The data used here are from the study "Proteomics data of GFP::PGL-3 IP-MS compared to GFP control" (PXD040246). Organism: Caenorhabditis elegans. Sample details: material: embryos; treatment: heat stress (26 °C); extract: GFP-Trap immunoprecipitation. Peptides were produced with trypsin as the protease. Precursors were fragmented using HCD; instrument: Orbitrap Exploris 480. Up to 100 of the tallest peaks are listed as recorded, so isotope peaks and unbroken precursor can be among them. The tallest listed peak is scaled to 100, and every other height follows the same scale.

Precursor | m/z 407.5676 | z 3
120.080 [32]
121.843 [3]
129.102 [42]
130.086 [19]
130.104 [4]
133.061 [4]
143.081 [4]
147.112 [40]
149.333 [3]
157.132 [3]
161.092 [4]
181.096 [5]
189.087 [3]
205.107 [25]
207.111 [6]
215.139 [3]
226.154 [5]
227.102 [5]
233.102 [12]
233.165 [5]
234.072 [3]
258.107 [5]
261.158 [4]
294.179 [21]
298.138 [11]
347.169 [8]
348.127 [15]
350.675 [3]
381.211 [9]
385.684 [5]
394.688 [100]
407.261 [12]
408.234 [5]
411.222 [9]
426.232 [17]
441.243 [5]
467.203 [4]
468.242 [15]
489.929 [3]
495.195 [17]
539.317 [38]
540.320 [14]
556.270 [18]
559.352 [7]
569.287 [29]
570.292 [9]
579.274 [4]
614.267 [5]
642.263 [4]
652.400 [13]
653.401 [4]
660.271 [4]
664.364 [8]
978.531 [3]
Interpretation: KPEALLTSSFK
Confidence: 0.99
Mods: none
Molecular formula: C56H93N13O17
Calculated monoisotopic mass: 1219.6812 Da
Explained intensity: 58%
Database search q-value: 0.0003
Taxon: Caenorhabditis elegans
Residues whose order the peaks leave open: K1-P2, E3-A4
Interpreted peaks:
ion	m/z
imm(F)	120.080
y1-H2O+	129.102
y1-NH3+	130.086
y1-H2O+ M+1	130.104
y1+	147.112
internal TS-CO	161.092
internal TS	189.087
b4-NH3++	205.107
internal LT	215.139
b2+	226.154
internal PE	227.102
b5-H2O++	261.158
y2+	294.179
internal PEA	298.138
y3+	381.211
internal PEAL	411.222
b4+	426.232
y4+	468.242
b5+	539.317
b5+ M+1	540.320
y5+	569.287
y5+ M+1	570.292
b6+	652.400
b6+ M+1	653.401
y6-H2O+	664.364